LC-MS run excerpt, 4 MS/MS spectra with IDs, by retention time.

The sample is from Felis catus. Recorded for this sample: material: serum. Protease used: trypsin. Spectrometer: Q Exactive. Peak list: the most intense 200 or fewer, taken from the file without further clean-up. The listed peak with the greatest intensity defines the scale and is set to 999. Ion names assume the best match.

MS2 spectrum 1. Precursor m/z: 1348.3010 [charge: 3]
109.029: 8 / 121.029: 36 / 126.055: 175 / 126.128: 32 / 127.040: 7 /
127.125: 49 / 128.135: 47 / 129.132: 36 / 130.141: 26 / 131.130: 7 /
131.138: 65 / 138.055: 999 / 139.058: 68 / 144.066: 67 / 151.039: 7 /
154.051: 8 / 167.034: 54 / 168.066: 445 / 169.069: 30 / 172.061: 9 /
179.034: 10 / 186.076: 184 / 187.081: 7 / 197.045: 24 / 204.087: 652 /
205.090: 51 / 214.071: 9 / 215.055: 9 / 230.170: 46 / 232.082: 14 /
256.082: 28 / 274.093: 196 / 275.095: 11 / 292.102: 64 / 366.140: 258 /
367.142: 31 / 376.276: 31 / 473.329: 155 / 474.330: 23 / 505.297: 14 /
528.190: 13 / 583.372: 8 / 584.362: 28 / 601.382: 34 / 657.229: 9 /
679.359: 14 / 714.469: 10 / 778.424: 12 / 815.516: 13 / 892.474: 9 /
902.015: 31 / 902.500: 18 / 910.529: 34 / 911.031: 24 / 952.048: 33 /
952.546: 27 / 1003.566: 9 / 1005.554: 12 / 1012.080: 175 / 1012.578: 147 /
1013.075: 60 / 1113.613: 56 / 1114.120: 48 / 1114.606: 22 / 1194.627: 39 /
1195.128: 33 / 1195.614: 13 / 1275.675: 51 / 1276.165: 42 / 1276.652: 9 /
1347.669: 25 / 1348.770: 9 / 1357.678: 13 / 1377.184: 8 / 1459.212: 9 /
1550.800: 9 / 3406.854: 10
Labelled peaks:
376.276: y_1 +K(tmt)
473.329: y_2 +P
601.382: y_3 +Q
714.469: y_4 +I
815.516: y_5 +T
505.297: b_2 +(tmt)-FQ
679.359: b_4 +SS
778.424: b_5 +V
1005.554: b_7 +NL
583.372: y_3-H2O
584.362: y_3-NH3
138.055: oxonium HexNAc fragment
144.066: oxonium HexNAc fragment
168.066: oxonium HexNAc-2H2O
186.076: oxonium HexNAc-H2O
204.087: oxonium HexNAc
366.140: oxonium HexHexNAc
528.190: oxonium Hex2HexNAc
910.529: Y0 2+
1012.080: Y1 2+
1113.613: Y2 2+
1194.627: Y3 2+
1275.675: Y4 2+
230.170: tag ion
126.128: reporter ion
127.125: reporter ion
128.135: reporter ion
129.132: reporter ion
130.141: reporter ion
131.138: reporter ion
139.058: oxonium HexNAc fragment 13C
169.069: oxonium HexNAc-2H2O 13C
187.081: oxonium HexNAc-H2O 13C
205.090: oxonium HexNAc 13C
367.142: oxonium HexHexNAc 13C
474.330: y_2 13C
911.031: Y0 2+ 13C
1012.578: Y1 2+ 13C
1013.075: Y1 2+ 13C2
1114.120: Y2 2+ 13C
1195.128: Y3 2+ 13C
Putative peptide: (tmt)-FQSSVNLTIQPK(tmt) carrying about 2223 Da of N-glycan of unsettled composition
Probability correct: 90%
Alternatives: none

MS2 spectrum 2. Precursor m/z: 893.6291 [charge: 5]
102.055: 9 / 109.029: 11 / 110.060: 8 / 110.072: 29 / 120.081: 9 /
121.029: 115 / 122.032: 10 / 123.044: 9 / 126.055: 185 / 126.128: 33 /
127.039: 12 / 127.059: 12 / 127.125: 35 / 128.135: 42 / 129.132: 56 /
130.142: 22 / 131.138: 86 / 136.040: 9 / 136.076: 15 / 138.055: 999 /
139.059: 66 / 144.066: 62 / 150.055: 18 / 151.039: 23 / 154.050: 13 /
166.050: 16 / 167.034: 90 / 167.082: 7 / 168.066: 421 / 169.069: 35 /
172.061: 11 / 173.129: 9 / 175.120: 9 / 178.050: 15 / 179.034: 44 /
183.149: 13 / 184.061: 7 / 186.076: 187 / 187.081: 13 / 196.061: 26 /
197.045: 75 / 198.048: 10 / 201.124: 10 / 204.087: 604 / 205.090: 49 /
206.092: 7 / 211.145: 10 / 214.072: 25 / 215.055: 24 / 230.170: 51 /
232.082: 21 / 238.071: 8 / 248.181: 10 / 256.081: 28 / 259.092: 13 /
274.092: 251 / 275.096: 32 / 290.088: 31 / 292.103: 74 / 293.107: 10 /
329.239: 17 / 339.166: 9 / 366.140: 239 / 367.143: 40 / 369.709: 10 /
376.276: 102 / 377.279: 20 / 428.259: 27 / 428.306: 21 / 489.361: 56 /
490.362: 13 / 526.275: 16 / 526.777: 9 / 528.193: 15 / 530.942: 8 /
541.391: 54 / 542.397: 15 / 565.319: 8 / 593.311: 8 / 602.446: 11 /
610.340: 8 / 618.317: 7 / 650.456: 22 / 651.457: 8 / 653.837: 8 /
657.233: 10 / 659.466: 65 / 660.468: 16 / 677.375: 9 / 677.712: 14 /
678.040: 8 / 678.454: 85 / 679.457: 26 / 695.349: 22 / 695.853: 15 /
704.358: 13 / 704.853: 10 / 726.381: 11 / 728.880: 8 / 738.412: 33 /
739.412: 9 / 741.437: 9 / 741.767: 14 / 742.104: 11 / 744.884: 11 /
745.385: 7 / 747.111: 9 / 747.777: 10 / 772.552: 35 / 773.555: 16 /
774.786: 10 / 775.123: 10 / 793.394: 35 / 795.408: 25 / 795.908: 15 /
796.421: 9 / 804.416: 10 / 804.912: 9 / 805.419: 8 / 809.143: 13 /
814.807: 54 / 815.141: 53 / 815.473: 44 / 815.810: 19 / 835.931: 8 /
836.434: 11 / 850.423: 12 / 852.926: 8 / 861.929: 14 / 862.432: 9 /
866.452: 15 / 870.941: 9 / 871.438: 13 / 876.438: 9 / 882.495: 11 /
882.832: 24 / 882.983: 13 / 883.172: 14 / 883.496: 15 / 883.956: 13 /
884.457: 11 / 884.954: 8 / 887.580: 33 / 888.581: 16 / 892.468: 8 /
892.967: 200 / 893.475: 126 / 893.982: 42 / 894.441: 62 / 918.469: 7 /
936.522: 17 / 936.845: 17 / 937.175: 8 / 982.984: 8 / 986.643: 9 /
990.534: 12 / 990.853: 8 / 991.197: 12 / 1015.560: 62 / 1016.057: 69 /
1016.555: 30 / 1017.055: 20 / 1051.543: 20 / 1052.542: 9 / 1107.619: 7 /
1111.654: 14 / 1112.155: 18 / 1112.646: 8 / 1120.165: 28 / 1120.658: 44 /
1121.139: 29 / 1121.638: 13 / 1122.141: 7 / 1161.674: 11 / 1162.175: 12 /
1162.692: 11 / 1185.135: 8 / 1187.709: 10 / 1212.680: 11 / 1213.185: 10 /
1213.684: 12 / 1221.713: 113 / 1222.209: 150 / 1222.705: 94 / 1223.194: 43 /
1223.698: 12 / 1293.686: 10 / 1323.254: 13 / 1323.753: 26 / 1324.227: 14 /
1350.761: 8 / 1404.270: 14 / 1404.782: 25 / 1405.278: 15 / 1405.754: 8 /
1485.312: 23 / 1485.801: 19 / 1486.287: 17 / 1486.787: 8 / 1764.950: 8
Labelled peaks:
376.276: y_1 +K(tmt)
489.361: y_2 +I
602.446: y_3 +L
659.466: y_4 +G
772.552: y_5 +I
887.580: y_6 +D
329.239: b_1 +(tmt)-V
428.306: b_2 +V
541.391: b_3 +L
678.454: b_4 +H
650.456: a_4
138.055: oxonium HexNAc fragment
144.066: oxonium HexNAc fragment
168.066: oxonium HexNAc-2H2O
186.076: oxonium HexNAc-H2O
204.087: oxonium HexNAc
366.140: oxonium HexHexNAc
528.193: oxonium Hex2HexNAc
814.807: Y1 3+
882.495: Y2 3+
936.522: Y3 3+
990.534: Y4 3+
1120.165: Y0 2+
1221.713: Y1 2+
1323.254: Y2 2+
1404.270: Y3 2+
1485.312: Y4 2+
110.072: H immonium
136.076: Y immonium
230.170: tag ion
126.128: reporter ion
127.125: reporter ion
128.135: reporter ion
129.132: reporter ion
130.142: reporter ion
131.138: reporter ion
139.059: oxonium HexNAc fragment 13C
169.069: oxonium HexNAc-2H2O 13C
187.081: oxonium HexNAc-H2O 13C
205.090: oxonium HexNAc 13C
206.092: oxonium HexNAc 13C2
367.143: oxonium HexHexNAc 13C
377.279: y_1 13C
490.362: y_2 13C
542.397: b_3 13C
651.457: a_4 13C
660.468: y_4 13C
679.457: b_4 13C
773.555: y_5 13C
815.141: Y1 3+ 13C
815.473: Y1 3+ 13C2
815.810: Y1 3+ 13C3
882.832: Y2 3+ 13C
883.172: Y2 3+ 13C2
888.581: y_6 13C
1120.658: Y0 2+ 13C
1222.209: Y1 2+ 13C
1222.705: Y1 2+ 13C2
1323.753: Y2 2+ 13C
1404.782: Y3 2+ 13C
1405.278: Y3 2+ 13C2
Putative peptide: (tmt)-VVLHPNYSNVDIGLIK(tmt) with an N-glycan of about 2223 Da, composition not settled, taking the precursor as the M+2 isotope peak
Probability correct: 90%
Alternatives: none

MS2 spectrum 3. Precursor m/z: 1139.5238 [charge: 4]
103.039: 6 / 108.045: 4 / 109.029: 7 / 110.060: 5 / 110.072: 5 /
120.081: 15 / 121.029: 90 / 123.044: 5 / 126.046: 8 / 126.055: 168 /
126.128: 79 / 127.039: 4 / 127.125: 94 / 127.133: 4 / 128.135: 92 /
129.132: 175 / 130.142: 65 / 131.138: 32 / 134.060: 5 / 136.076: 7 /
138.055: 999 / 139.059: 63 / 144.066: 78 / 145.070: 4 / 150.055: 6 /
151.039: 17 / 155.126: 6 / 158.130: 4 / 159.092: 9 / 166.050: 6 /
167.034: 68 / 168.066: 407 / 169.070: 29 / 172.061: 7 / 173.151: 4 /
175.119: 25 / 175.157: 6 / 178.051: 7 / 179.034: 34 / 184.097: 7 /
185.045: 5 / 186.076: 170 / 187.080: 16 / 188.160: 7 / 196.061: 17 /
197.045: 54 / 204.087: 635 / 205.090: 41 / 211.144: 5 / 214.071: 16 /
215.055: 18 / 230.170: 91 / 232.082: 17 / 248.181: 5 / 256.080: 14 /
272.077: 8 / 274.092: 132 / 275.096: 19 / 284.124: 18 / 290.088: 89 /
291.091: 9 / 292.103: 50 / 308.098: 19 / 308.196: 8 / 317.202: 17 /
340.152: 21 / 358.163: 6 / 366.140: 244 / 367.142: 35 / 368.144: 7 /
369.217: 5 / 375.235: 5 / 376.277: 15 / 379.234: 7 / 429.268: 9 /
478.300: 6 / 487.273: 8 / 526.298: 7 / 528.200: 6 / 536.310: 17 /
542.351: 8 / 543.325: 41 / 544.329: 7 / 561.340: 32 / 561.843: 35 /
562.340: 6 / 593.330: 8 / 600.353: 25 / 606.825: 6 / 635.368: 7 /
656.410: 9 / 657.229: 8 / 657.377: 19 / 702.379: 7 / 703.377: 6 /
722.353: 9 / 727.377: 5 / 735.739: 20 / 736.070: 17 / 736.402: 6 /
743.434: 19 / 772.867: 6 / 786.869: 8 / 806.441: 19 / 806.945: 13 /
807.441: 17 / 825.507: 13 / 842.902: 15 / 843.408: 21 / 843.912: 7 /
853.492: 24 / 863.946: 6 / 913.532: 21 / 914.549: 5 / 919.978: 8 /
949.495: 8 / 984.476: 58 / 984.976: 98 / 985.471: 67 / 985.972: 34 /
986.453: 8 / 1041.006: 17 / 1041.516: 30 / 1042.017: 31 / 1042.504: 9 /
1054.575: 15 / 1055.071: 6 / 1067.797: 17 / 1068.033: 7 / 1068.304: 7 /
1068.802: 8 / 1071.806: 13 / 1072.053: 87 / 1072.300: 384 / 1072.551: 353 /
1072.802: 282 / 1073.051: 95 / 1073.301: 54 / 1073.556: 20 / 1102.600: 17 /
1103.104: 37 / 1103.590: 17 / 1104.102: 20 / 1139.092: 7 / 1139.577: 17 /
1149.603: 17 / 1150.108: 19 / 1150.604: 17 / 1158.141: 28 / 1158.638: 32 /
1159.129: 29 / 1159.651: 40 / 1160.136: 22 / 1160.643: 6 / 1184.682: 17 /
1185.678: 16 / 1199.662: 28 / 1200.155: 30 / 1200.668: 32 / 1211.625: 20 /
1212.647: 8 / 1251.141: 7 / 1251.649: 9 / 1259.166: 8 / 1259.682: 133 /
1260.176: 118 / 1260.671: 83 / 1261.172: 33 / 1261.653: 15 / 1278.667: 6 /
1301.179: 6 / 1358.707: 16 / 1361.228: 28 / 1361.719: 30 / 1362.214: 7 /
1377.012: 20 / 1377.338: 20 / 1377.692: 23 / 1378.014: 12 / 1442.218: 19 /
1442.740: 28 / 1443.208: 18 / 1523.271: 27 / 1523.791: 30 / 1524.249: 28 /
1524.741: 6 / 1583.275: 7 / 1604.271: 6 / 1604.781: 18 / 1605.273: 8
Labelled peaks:
175.119: y_1 +R
543.325: y_5
743.434: y_7 +SL
913.532: y_9 +GL
1184.682: y_12 +TGL
1442.740: b_13-NH3
138.055: oxonium HexNAc fragment
144.066: oxonium HexNAc fragment
168.066: oxonium HexNAc-2H2O
186.076: oxonium HexNAc-H2O
204.087: oxonium HexNAc
366.140: oxonium HexHexNAc
1158.141: Y0 2+
1259.682: Y1 2+
1361.228: Y2 2+
1442.218: Y3 2+
1523.271: Y4 2+
211.144: internal LP
230.170: tag ion
126.128: reporter ion
127.125: reporter ion
127.133: reporter ion
128.135: reporter ion
129.132: reporter ion
130.142: reporter ion
131.138: reporter ion
139.059: oxonium HexNAc fragment 13C
145.070: oxonium HexNAc fragment 13C
169.070: oxonium HexNAc-2H2O 13C
187.080: oxonium HexNAc-H2O 13C
205.090: oxonium HexNAc 13C
367.142: oxonium HexHexNAc 13C
368.144: oxonium HexHexNAc 13C2
544.329: y_5 13C
1158.638: Y0 2+ 13C
1185.678: y_12 13C
1260.176: Y1 2+ 13C
1260.671: Y1 2+ 13C2
1261.172: Y1 2+ 13C3
1361.719: Y2 2+ 13C
1362.214: Y2 2+ 13C2
Putative peptide: (tmt)-AGALC(cam)LSNDTGLGLSLPASLR plus an N-glycan near 2239 Da; its composition is open, taking the precursor as the M+1 isotope peak
Probability correct: 90%
Alternatives: none

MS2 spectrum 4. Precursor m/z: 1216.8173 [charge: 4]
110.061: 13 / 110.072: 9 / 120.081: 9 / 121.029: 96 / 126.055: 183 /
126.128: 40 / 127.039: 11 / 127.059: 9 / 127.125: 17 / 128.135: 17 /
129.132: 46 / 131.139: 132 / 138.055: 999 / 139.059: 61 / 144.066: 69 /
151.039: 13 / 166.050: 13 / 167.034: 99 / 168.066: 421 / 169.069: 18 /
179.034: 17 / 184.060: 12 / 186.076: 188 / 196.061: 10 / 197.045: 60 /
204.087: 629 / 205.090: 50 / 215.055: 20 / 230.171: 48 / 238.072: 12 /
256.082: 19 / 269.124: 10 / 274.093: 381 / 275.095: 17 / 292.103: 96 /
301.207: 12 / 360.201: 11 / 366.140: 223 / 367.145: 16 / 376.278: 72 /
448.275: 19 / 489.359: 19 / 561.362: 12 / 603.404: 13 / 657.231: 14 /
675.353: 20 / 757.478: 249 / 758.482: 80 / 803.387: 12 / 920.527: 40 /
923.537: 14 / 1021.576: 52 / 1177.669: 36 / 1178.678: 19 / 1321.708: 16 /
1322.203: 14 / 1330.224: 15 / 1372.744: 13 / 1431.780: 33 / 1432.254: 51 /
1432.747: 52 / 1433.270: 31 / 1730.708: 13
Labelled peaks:
376.278: y_1 +K(tmt)
489.359: y_2 +I
603.404: y_3 +N
757.478: y_5 +PG
920.527: y_6 +Y
1021.576: y_7 +T
1177.669: y_9 +GV
301.207: b_1 +(tmt)-A
448.275: b_2 +F
561.362: b_3 +I
923.537: b_6 +TNF
138.055: oxonium HexNAc fragment
144.066: oxonium HexNAc fragment
168.066: oxonium HexNAc-2H2O
186.076: oxonium HexNAc-H2O
204.087: oxonium HexNAc
274.093: oxonium NeuAc-H2O
292.103: oxonium NeuAc
366.140: oxonium HexHexNAc
657.231: oxonium HexHexNAcNeuAc
1330.224: Y0 2+
1431.780: Y1 2+
269.124: internal PGN
230.171: tag ion
126.128: reporter ion
127.125: reporter ion
128.135: reporter ion
129.132: reporter ion
131.139: reporter ion
139.059: oxonium HexNAc fragment 13C
169.069: oxonium HexNAc-2H2O 13C
205.090: oxonium HexNAc 13C
275.095: oxonium NeuAc-H2O 13C
367.145: oxonium HexHexNAc 13C
758.482: y_5 13C
1178.678: y_9 13C
Putative peptide: (tmt)-AFITN(HexNAc4Hex5NeuAc2)FSMIIDGVTYPGNIK(tmt)
Probability correct: 90%
Alternatives: none
Modifications: a TMT 6/10/11-plex tag on the N-terminus, an N-glycan of composition HexNAc4Hex5NeuAc2 on N5 and a TMT 6/10/11-plex tag on K20
Monoisotopic mass: 4863.2221 Da
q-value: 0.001
Taxon: Felis catus
Residues the ladder does not order: T4-F6, S7-D11, G12-V13, P16-G17